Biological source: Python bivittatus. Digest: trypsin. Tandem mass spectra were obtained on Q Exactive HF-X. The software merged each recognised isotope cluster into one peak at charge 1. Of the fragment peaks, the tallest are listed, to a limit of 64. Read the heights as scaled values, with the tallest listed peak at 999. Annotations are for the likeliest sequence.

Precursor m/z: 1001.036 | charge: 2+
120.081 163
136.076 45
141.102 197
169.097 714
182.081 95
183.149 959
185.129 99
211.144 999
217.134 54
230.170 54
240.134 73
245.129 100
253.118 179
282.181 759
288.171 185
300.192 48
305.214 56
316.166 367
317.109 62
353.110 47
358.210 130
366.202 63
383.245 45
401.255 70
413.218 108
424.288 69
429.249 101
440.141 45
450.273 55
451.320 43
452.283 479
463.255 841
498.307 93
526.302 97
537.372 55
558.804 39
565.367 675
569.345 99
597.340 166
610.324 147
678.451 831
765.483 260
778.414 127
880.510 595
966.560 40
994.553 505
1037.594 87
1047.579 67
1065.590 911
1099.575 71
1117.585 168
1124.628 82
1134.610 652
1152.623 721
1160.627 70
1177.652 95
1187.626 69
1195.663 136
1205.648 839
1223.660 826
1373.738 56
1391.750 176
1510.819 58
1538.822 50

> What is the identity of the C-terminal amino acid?
Tyrosine, written Y.

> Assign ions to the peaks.
182.081 = y1 +Y, 253.118 = y2 +A, 366.202 = y3 +L, 463.255 = y4 +P, 610.324 = y5 +F, 778.414 = y7 +PA, 452.283 = b1 +(+304.21)-F, 565.367 = b2 +I, 678.451 = b3 +L, 765.483 = b4 +S, 880.510 = b5 +D, 994.553 = b6 +N, 1065.590 = b7 +A, 1152.623 = b8 +S, 1223.660 = b9 +A, 1391.750 = b11 +PA, 1538.822 = b12 +F, 1047.579 = b7-H2O, 1134.610 = b8-H2O, 1205.648 = b9-H2O, 1373.738 = b11-H2O, 424.288 = a1, 537.372 = a2, 966.560 = a6, 1037.594 = a7, 1124.628 = a8, 1195.663 = a9, 1510.819 = a12, 141.102 = internal-AP-CO, 169.097 = internal-AP, 183.149 = internal-PL-CO, 185.129 = internal-LA, 211.144 = internal-PL, 217.134 = internal-FP-CO, 240.134 = internal-APA, 245.129 = internal-FP, 282.181 = internal-PLA, 316.166 = internal-PAF, 317.109 = internal-SDN, 358.210 = internal-FPL, 413.218 = internal-PAFP, 429.249 = internal-AFPL, 526.302 = internal-PAFPL, 597.340 = internal-PAFPLA, 120.081 = imm F, 136.076 = imm Y, 305.214 = tag ion

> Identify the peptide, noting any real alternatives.
1) (+304.21)-FILSDNASAPAFPLAY (secure, 99%)

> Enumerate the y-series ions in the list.
y1, y2, y3, y4, y5 and y7.

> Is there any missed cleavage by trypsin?
None present.

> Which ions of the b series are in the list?
b1, b2, b3, b4, b5, b6, b7, b8, b9, b11 and b12.